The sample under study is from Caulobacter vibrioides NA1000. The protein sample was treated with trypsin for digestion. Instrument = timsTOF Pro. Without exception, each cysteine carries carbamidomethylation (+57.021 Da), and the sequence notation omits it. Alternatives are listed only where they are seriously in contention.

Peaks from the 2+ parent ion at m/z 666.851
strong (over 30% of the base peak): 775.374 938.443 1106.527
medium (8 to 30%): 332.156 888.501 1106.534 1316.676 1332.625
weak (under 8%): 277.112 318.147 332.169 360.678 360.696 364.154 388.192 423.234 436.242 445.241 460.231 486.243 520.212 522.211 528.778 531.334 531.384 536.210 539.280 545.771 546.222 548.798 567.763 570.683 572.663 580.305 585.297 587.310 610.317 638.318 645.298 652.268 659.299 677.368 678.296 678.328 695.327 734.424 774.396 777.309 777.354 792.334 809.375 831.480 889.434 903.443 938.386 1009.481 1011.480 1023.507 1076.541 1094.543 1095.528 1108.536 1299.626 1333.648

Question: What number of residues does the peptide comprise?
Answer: 12 residues.

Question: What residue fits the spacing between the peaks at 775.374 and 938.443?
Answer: Delta = 163.069; match: tyrosine (Y) (residue mass 163.063).

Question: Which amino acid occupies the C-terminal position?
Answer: R = arginine.

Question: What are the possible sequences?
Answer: LLPAYPGVSMQ[+0.9840]R
Estimated confidence: 90%
Not ruled out: none found

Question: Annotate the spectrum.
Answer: 318.147 is internal-YPG, 388.192 is y7 2+, 610.317 is y11 2+, 678.328 is y6, 775.374 is y7, 938.443 is y8, 1009.481 is y9, 1106.527 is y10

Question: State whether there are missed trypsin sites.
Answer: No, none.

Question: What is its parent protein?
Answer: Phosphoglycerate kinase (pgk, B8H4J9), residues 162 to 173.

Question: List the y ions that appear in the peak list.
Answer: y6, y7, y8, y9, y10 and y11.